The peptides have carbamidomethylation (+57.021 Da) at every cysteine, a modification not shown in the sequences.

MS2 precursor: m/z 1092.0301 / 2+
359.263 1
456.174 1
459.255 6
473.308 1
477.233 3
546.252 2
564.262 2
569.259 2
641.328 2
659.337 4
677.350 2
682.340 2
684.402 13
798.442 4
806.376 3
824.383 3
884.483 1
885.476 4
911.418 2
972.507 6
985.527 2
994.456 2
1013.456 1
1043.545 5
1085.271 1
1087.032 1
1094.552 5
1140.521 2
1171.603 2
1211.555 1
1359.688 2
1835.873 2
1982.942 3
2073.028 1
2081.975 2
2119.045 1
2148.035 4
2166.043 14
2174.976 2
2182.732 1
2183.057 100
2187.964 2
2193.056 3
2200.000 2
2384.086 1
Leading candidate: SLFESIM(ox)STQASSNPNNVLK
Confidence: near certain, 99%
Modified residues: oxidation on M7
Monoisotopic mass: 2182.0576 Da
Share of listed intensity explained: 75%
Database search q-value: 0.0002
Source protein: Phosphoribosylformylglycinamidine synthase (Pfas, Q5SUR0)
Residues: 249-268
Organism: Mus musculus
Neutral mass: 2182.046 Da
Order not shown by the fragments: S1-L2, P15-N16, V18-K20
Assignments:
359.263 1 y3
456.174 1 ?
459.255 6 ?
473.308 1 y4
477.233 3 b4
546.252 2 b5-H2O
564.262 2 b5
569.259 2 ?
641.328 2 ?
659.337 4 b6-H2O
677.350 2 b6
682.340 2 ?
684.402 13 y6
798.442 4 y7
806.376 3 b7-H2O
824.383 3 b7
884.483 1 ?
885.476 4 y8
911.418 2 b8
972.507 6 y9
985.527 2 ?
994.456 2 b9-H2O
1013.456 1 ?
1043.545 5 y10
1085.271 1 ?
1087.032 1 ?
1094.552 5 ?
1140.521 2 b10
1171.603 2 y11
1211.555 1 b11
1359.688 2 y13
1835.873 2 y17
1982.942 3 y18
2073.028 1 ?
2081.975 2 ?
2119.045 1 ?
2148.035 4 ?
2166.043 14 ?
2174.976 2 ?
2182.732 1 ?
2183.057 100 precursor
2187.964 2 ?
2193.056 3 ?
2200.000 2 ?
2384.086 1 ?

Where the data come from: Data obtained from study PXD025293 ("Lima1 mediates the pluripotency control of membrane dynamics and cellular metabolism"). This one is from Mus musculus. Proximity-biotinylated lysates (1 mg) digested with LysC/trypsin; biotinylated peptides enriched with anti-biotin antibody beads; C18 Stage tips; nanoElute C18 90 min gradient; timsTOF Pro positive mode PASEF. Sample details: treatment: proximity-dependent biotinylation of Lima1 interactors; extract: anti-biotin antibody enrichment of biotinylated peptides. Protease used: trypsin. Tandem mass spectra were obtained on timsTOF Pro. Fragment m/z values are singly charged equivalents where a charge could be assigned, and as recorded otherwise.